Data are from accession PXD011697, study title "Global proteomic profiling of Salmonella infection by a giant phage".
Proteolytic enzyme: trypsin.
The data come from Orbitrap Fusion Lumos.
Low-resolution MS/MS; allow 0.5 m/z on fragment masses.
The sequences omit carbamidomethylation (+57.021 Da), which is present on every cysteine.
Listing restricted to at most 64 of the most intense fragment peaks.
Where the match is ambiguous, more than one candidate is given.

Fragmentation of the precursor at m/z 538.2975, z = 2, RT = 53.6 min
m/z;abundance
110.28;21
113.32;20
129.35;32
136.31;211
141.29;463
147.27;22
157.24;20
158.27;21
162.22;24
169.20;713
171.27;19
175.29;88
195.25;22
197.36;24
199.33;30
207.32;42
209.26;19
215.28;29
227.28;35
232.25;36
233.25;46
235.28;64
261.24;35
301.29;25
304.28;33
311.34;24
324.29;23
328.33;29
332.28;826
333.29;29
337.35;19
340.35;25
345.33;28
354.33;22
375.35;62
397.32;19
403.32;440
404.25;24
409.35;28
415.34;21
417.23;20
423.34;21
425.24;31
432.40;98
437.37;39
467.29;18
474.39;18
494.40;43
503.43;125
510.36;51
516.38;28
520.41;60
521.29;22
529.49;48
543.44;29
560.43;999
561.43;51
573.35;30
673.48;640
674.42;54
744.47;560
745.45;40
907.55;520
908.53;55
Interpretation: [+26.0157]-AAYALGASLGR [highly likely]
Calculated mass: 1074.5822 Da; Explained intensity: 85%; Bond coverage: 9 of 10; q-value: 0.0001; Order taken from the database: A1-A2
Fragment ions: Imm-Y 136.31 | a2 141.29 | y1-18 157.24 | y1-17 158.27 | b2 169.20 | y1 175.29 | y2-17 215.28 | y2 232.25 | a3 304.28 | b3 332.28 | y3 345.33 | a4 375.35 | b4 403.32 | b4 M+1 404.25 | y4-17 415.34 | y4 432.40 | y5 503.43 | b5 516.38 | y6-17 543.44 | y6 560.43 | y6 M+1 561.43 | b6 573.35 | y7 673.48 | y7 M+1 674.42 | y8 744.47 | y8 M+1 745.45 | y9 907.55 | y9 M+1 908.53